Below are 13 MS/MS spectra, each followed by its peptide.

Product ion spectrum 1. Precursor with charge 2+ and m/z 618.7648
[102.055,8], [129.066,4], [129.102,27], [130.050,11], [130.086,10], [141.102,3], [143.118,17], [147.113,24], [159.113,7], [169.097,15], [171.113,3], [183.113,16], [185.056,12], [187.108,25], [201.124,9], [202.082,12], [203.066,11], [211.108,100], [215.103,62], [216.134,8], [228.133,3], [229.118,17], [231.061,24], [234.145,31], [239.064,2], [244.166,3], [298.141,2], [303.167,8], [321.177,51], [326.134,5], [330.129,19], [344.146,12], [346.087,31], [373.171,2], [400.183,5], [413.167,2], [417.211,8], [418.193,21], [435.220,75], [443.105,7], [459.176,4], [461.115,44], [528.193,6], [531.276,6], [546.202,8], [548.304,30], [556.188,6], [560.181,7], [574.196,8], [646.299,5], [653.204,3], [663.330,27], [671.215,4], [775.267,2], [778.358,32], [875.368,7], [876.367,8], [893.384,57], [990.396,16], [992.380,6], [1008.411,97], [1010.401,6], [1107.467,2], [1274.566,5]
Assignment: [Acetyl]-SVDDDDINSSK
Match confidence: confident, 99%
Explained intensity: 87%; Cleavages seen: 10 of 10; Taxon: Homo sapiens
Interpreted peaks:
a1+ 102.055
y1-H2O+ 129.102
b1+ 130.050
y1-NH3+ 130.086
y1+ 147.113
internal-VD-CO 187.108
a2+ 201.124
internal-NS 202.082
internal-DD-CO 203.066
b2-H2O+ 211.108
internal-VD 215.103
y2-H2O+ 216.134
internal-IN 228.133
b2+ 229.118
internal-DD 231.061
y2+ 234.145
y3-H2O+ 303.167
y3+ 321.177
b3-H2O+ 326.134
internal-VDD 330.129
b3+ 344.146
internal-DDD 346.087
y4-H2O+ 417.211
y4-NH3+ 418.193
y4+ 435.220
b4+ 459.176
internal-DDDD 461.115
y5-NH3+ 531.276
a5+ 546.202
y5+ 548.304
b5-H2O+ 556.188
b5+ 574.196
y6-NH3+ 646.299
y6+ 663.330
b6-H2O+ 671.215
y7+ 778.358
y8-H2O+ 875.368
y8+ 893.384
y9-H2O+ 990.396
y9+ 1008.411

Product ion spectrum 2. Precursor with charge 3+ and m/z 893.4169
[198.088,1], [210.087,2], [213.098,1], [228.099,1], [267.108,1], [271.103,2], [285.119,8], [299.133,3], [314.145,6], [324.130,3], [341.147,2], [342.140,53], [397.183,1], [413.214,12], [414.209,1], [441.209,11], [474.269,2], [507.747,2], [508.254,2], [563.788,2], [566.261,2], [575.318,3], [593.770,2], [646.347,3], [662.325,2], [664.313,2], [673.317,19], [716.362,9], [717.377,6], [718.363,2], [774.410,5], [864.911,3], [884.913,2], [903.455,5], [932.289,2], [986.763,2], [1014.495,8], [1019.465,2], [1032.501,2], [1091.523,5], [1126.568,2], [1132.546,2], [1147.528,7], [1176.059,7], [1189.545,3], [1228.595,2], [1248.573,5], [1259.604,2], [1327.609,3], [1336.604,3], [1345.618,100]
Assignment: [Acetyl]-SGAAAMRSMASGGGVPTDEEQATGLER
Match confidence: probable, 90%
Explained intensity: 49%; Cleavages seen: 9 of 26; Taxon: Homo sapiens
Interpreted peaks:
y4+ 474.269
y9-H2O++ 507.747
y5+ 575.318
y6+ 646.347
y12-H2O++ 664.313
y12++ 673.317
y7+ 774.410
y8+ 903.455
y9-H2O+ 1014.495
y9+ 1032.501
y10+ 1147.528
y11+ 1248.573
y12-H2O+ 1327.609
y12+ 1345.618

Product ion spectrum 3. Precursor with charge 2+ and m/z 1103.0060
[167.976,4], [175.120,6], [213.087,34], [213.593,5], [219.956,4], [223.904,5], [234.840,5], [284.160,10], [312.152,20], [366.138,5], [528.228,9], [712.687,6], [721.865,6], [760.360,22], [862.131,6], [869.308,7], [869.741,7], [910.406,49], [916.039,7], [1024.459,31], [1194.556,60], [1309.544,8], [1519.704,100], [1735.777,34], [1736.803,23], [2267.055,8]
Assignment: ASPDVSEPIDGLNPNEEEHR
Match confidence: probable, 90%
Explained intensity: 70%; Cleavages seen: 6 of 19; Taxon: Homo sapiens
Interpreted peaks:
y1+ 175.120
internal-PD 213.087
y13++ 760.360
y7+ 910.406
y8+ 1024.459
y10+ 1194.556
y13+ 1519.704
y15+ 1735.777

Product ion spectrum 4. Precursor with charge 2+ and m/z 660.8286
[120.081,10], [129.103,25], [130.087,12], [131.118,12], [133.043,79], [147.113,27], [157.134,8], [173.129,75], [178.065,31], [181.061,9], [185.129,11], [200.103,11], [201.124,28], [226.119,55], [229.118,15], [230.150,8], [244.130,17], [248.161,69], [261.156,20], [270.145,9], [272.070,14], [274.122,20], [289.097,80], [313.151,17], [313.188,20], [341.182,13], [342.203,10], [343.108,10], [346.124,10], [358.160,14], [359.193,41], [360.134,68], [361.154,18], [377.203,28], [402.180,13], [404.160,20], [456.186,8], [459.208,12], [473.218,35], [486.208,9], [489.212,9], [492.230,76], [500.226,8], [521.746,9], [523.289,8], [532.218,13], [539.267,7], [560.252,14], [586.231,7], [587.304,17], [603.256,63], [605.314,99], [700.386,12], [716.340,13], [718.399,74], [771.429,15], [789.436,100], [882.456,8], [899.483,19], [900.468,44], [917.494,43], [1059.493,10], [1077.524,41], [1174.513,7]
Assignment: [Carbamyl]-SLC[Carbamidomethyl]QAILDETK
Match confidence: confident, 99%
Explained intensity: 81%; Cleavages seen: 9 of 10; Taxon: Homo sapiens
Interpreted peaks:
y1-H2O+ 129.103
y1-NH3+ 130.087
imm. C(cam) 133.043
y1+ 147.113
internal-AI-CO 157.134
internal-AI 185.129
internal-QA 200.103
internal-LD-CO 201.124
b2-H2O+ 226.119
internal-LD 229.118
y2-H2O+ 230.150
b2+ 244.130
y2+ 248.161
internal-LC[Carbamidomethyl] 274.122
internal-C[Carbamidomethyl]Q 289.097
internal-QAI 313.188
internal-ILD 342.203
internal-DET 346.124
internal-LDE 358.160
y3-H2O+ 359.193
internal-C[Carbamidomethyl]QA 360.134
y3+ 377.203
internal-LC[Carbamidomethyl]Q 402.180
b3+ 404.160
internal-LDET 459.208
internal-LC[Carbamidomethyl]QA 473.218
y4+ 492.230
b4+ 532.218
y9++ 539.267
b5-NH3+ 586.231
y5-H2O+ 587.304
b5+ 603.256
y5+ 605.314
y6-H2O+ 700.386
b6+ 716.340
y6+ 718.399
y7-H2O+ 771.429
y7+ 789.436
y8-H2O+ 899.483
y8-NH3+ 900.468
y8+ 917.494
y9+ 1077.524

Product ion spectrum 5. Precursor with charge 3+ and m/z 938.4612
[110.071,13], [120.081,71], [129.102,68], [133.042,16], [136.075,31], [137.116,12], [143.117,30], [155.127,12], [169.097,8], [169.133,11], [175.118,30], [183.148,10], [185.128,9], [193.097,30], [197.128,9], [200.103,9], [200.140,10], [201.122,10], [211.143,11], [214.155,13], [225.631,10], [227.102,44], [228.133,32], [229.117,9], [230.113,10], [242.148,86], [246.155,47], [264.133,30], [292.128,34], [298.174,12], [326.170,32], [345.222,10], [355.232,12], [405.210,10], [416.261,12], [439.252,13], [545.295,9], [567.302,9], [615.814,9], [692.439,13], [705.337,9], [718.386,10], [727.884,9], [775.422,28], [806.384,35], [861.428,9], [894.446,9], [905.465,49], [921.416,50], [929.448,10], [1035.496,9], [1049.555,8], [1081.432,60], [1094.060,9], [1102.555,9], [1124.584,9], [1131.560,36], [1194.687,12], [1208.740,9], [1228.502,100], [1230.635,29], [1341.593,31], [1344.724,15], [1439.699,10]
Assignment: KLQTGFTEPEVLQIFC[Carbamidomethyl]DTC[Carbamidomethyl]EAVAR picked at isotope +1
Match confidence: probable, 90%
Explained intensity: 59%; Cleavages seen: 14 of 23; Taxon: Homo sapiens
Interpreted peaks:
imm. F 120.081
imm. C(cam) 133.042
y1+ 175.118
internal-EV-CO 201.122
internal-LQ-CO 214.155
internal-EP 227.102
internal-EV 229.117
internal-QT 230.113
internal-LQ 242.148
y2+ 246.155
internal-PEV 326.170
y3+ 345.222
internal-LQI 355.232
y4+ 416.261
internal-PEVL 439.252
y5+ 545.295
b11++ 615.814
y6+ 705.337
b13-NH3++ 727.884
y7+ 806.384
b8+ 905.465
y8+ 921.416
y9+ 1081.432
b10+ 1131.560
y10+ 1228.502
b11+ 1230.635
y11+ 1341.593

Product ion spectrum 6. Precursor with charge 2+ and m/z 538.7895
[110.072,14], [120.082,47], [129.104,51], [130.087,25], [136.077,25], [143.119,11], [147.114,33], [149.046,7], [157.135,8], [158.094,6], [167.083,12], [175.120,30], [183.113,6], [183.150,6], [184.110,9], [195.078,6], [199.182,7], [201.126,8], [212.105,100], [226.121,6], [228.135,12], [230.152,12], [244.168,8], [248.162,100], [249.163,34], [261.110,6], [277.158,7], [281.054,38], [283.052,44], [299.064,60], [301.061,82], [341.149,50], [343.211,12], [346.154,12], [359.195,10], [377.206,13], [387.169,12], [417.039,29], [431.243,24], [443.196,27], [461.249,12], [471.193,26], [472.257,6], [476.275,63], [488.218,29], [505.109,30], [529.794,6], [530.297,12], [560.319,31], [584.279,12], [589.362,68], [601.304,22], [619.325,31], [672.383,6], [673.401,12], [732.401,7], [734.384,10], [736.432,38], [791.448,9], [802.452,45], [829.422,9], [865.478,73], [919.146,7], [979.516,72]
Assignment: PNEFIVETK
Match confidence: confident, 99%
Explained intensity: 53%; Cleavages seen: 8 of 8; Taxon: Homo sapiens
Interpreted peaks:
imm. F 120.082
y1-H2O+ 129.104
y1-NH3+ 130.087
y1+ 147.114
a2+ 184.110
b2-NH3+ 195.078
b2+ 212.105
y2-H2O+ 230.152
y2+ 248.162
b3+ 341.149
y3-H2O+ 359.195
y3+ 377.206
b4-NH3+ 471.193
y4+ 476.275
b4+ 488.218
b5-NH3+ 584.279
y5+ 589.362
b5+ 601.304
y6+ 736.432
b7+ 829.422
y7+ 865.478
y8+ 979.516

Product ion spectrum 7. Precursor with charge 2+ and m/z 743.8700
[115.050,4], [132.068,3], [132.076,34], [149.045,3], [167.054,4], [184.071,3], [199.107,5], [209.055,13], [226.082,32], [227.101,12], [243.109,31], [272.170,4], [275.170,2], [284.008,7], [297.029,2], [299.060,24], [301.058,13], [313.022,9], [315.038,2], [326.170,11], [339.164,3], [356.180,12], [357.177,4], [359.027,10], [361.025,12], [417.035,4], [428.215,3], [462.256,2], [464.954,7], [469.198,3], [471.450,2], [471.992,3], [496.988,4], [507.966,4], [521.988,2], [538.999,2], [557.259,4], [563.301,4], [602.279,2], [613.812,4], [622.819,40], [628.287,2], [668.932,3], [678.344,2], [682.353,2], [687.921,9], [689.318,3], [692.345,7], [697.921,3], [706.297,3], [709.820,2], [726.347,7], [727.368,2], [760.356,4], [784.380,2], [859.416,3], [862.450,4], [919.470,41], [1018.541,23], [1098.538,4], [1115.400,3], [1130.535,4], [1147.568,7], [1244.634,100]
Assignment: NQPEVGGLETSLDK
Match confidence: confident, 99%
Explained intensity: 56%; Cleavages seen: 7 of 13; Taxon: Homo sapiens
Interpreted peaks:
internal-GG 115.050
internal-PE-CO 199.107
b2-NH3+ 226.082
internal-PE 227.101
b2+ 243.109
internal-PEV 326.170
internal-GGLE 357.177
y4+ 462.256
b4+ 469.198
y5+ 563.301
y12-H2O++ 613.812
y12++ 622.819
y13-NH3++ 678.344
y6+ 692.345
y8+ 862.450
y9+ 919.470
y10+ 1018.541
y12+ 1244.634

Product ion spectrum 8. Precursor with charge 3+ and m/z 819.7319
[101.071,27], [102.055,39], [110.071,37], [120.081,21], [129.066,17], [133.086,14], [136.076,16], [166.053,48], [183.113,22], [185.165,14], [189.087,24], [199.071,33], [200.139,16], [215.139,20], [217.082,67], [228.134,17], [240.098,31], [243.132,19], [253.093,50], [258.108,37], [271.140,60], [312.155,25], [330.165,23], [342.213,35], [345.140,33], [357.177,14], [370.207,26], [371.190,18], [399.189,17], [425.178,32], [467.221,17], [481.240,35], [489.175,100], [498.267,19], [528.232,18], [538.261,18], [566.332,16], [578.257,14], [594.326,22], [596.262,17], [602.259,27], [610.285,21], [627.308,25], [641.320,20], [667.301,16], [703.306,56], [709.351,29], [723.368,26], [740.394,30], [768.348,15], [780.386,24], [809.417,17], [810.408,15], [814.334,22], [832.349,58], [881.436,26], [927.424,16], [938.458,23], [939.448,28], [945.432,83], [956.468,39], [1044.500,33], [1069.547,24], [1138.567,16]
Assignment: VGNVQELSELSEQVLETLHDAM[Oxidation]
Match confidence: confident, 99%
Explained intensity: 83%; Cleavages seen: 14 of 21; Taxon: Homo sapiens
Interpreted peaks:
imm. Q 101.071
imm. E 102.055
imm. H 110.071
y1+ 166.053
internal-SE-CO 189.087
internal-SE-H2O 199.071
internal-VQ-CO 200.139
internal-TL 215.139
internal-SE 217.082
internal-VQ 228.134
internal-QE-H2O 240.098
internal-EL 243.132
internal-HD 253.093
internal-QE 258.108
b3+ 271.140
internal-ELS-H2O 312.155
internal-ELS 330.165
a4+ 342.213
internal-SEQ 345.140
internal-VQE 357.177
b4+ 370.207
internal-QEL 371.190
y4-CH4SO+ 425.178
internal-TLHD 467.221
b5-NH3+ 481.240
y4+ 489.175
b5+ 498.267
y5-CH4SO+ 538.261
y5+ 602.259
b6-NH3+ 610.285
b6+ 627.308
y6+ 703.306
b7-NH3+ 723.368
b7+ 740.394
y7-CH4SO+ 768.348
b8-H2O+ 809.417
y7-H2O+ 814.334
y7+ 832.349
y8-CH4SO+ 881.436
y8-H2O+ 927.424
b9-H2O+ 938.458
b9-NH3+ 939.448
y8+ 945.432
b9+ 956.468
y9+ 1044.500
b10+ 1069.547
b11-H2O+ 1138.567

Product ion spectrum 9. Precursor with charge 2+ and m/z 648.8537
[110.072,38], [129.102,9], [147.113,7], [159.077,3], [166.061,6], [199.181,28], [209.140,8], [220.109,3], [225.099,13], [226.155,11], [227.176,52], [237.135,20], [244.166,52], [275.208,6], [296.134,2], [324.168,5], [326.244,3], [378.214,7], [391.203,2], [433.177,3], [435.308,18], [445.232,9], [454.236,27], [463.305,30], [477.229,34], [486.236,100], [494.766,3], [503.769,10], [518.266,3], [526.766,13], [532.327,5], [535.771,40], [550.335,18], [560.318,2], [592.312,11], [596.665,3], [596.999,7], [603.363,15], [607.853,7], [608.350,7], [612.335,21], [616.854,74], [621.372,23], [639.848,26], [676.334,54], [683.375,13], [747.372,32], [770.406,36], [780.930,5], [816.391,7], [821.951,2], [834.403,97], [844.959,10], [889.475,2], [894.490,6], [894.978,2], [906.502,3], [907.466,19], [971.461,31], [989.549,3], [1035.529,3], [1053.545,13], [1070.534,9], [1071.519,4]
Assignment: LLVHSAPSTM[Oxidation]PK
Match confidence: confident, 99%
Explained intensity: 92%; Cleavages seen: 9 of 11; Taxon: Homo sapiens
Interpreted peaks:
imm. H 110.072
y1-H2O+ 129.102
y1+ 147.113
internal-SA 159.077
a2+ 199.181
internal-VH-CO 209.140
internal-HS 225.099
y2-H2O+ 226.155
b2+ 227.176
internal-VH 237.135
y2+ 244.166
internal-HSA 296.134
internal-VHS 324.168
b3+ 326.244
y3+ 391.203
internal-PSTM[Oxidation] 433.177
a4+ 435.308
y9-CH4SO++ 454.236
b4+ 463.305
y9-H2O++ 477.229
y9++ 486.236
y10-CH4SO++ 503.769
b10-H2O++ 518.266
y10-H2O++ 526.766
b5-H2O+ 532.327
y10++ 535.771
b5+ 550.335
y11++ 592.312
b6-H2O+ 603.363
y6-CH4SO+ 612.335
prec-CH4SO++ 616.854
b6+ 621.372
prec-H2O++ 639.848
y6+ 676.334
y7-CH4SO+ 683.375
y7+ 747.372
y8-CH4SO+ 770.406
y8-H2O+ 816.391
y8+ 834.403
b9+ 906.502
y9-CH4SO+ 907.466
y9+ 971.461
b10-CH4SO+ 989.549
b10-H2O+ 1035.529
b10+ 1053.545
y10+ 1070.534

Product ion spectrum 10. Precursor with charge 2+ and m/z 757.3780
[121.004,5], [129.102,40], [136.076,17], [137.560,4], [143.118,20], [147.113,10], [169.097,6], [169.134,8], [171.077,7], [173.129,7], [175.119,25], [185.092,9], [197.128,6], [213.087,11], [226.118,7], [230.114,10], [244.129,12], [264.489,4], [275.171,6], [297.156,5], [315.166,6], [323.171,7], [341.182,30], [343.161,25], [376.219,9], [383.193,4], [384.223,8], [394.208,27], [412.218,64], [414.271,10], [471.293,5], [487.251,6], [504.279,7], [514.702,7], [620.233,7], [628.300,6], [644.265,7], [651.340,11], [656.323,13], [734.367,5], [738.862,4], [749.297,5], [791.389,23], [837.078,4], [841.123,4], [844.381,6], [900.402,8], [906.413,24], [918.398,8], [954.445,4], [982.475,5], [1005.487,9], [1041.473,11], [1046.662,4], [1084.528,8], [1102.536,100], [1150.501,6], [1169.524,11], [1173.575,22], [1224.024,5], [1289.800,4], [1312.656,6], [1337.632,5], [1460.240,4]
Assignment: PDKAPVN[Deamidated]GTEQTQK
Match confidence: confident, 99%
Explained intensity: 63%; Cleavages seen: 11 of 13; Taxon: Homo sapiens
Interpreted peaks:
y1-H2O+ 129.102
y1+ 147.113
internal-AP 169.097
internal-PV-CO 169.134
a2+ 185.092
internal-PV 197.128
b2+ 213.087
internal-QT 230.114
internal-DK 244.129
y2+ 275.171
internal-DKA 315.166
b3-H2O+ 323.171
b3+ 341.182
y3+ 376.219
internal-APVN[Deamidated] 383.193
a4+ 384.223
b4-H2O+ 394.208
b4+ 412.218
y4-NH3+ 487.251
y4+ 504.279
y12++ 651.340
y6+ 734.367
y7+ 791.389
y8+ 906.413
y9+ 1005.487
y10-H2O+ 1084.528
y10+ 1102.536
y11+ 1173.575

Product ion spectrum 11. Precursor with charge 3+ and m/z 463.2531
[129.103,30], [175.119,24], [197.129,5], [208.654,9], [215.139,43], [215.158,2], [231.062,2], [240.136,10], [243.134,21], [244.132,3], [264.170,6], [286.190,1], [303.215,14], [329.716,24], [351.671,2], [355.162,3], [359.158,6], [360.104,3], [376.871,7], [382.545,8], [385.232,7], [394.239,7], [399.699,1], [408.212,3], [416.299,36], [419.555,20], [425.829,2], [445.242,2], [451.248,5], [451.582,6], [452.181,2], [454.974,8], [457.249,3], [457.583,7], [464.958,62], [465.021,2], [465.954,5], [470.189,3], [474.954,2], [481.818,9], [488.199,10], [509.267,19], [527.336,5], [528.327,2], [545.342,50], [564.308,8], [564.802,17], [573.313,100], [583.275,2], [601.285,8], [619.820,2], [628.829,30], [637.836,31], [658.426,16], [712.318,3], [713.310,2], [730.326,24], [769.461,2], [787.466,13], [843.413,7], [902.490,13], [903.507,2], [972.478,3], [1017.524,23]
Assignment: LEKDDELELKR
Match confidence: confident, 99%
Explained intensity: 75%; Cleavages seen: 10 of 10; Taxon: Homo sapiens
Interpreted peaks:
y1+ 175.119
y3++ 208.654
a2+ 215.139
internal-DD 231.062
b2+ 243.134
internal-KD 244.132
y4-H2O++ 264.170
y2-NH3+ 286.190
y2+ 303.215
y5++ 329.716
internal-KDD 359.158
internal-DDE 360.104
y9+++ 382.545
y6-H2O++ 385.232
y6++ 394.239
y3+ 416.299
prec-H2O+++ 457.249
prec-NH3+++ 457.583
internal-EKDD 488.199
y8++ 509.267
y4-H2O+ 527.336
y4+ 545.342
y9-H2O++ 564.308
y9-NH3++ 564.802
y9++ 573.313
b5-H2O+ 583.275
b5+ 601.285
y10-H2O++ 628.829
y10++ 637.836
y5+ 658.426
b6-H2O+ 712.318
b6+ 730.326
y6-H2O+ 769.461
y6+ 787.466
b7+ 843.413
y7+ 902.490
y8+ 1017.524

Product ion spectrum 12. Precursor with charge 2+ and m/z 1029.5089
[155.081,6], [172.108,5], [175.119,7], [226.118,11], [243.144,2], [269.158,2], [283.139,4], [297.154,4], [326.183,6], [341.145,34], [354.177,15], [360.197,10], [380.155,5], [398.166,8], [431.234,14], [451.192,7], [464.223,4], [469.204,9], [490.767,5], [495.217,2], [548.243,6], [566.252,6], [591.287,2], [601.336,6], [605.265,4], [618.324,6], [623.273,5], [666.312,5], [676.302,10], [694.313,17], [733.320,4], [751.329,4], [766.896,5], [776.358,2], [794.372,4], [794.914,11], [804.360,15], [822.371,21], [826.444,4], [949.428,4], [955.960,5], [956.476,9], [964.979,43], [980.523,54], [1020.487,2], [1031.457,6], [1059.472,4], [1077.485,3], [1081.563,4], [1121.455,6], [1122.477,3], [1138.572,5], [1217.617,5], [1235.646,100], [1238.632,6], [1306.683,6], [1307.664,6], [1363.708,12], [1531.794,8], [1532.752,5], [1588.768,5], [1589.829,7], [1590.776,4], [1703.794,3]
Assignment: [Acetyl]-SPGADGPAGAPGTPGPQGIAGQR
Match confidence: confident, 99%
Explained intensity: 61%; Cleavages seen: 13 of 22; Taxon: Homo sapiens
Interpreted peaks:
internal-PG 155.081
y1+ 175.119
internal-PQ 226.118
internal-GPQ 283.139
internal-PAGA 297.154
internal-PGAD 341.145
y3+ 360.197
internal-PGADG 398.166
y4+ 431.234
internal-PGADGP 495.217
y6+ 601.336
y13++ 618.324
y18++ 794.914
y8+ 826.444
y22-H2O++ 955.960
y22-NH3++ 956.476
y22++ 964.979
y10+ 980.523
prec-H2O++ 1020.487
y11+ 1081.563
y13-H2O+ 1217.617
y13+ 1235.646
y14+ 1306.683
y15+ 1363.708
y17+ 1531.794

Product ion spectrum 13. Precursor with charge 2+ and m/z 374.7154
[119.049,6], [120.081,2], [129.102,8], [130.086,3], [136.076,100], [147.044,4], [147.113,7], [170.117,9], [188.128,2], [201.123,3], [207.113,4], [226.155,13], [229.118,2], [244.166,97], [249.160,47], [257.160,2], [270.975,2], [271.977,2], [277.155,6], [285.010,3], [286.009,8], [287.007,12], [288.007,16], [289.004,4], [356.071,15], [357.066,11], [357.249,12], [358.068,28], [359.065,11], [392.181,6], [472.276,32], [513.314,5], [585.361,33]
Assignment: YLDIPK
Match confidence: probable, 95%
Explained intensity: 72%; Cleavages seen: 5 of 5
Interpreted peaks:
y1-H2O+ 129.102
y1-NH3+ 130.086
imm. Y 136.076
y1+ 147.113
internal-LD-CO 201.123
y2-H2O+ 226.155
internal-LD 229.118
y2+ 244.166
a2+ 249.160
b2+ 277.155
y3+ 357.249
b3+ 392.181
y4+ 472.276
y5+ 585.361

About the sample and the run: Sample origin: Homo sapiens. The experiment used HCD for fragmentation.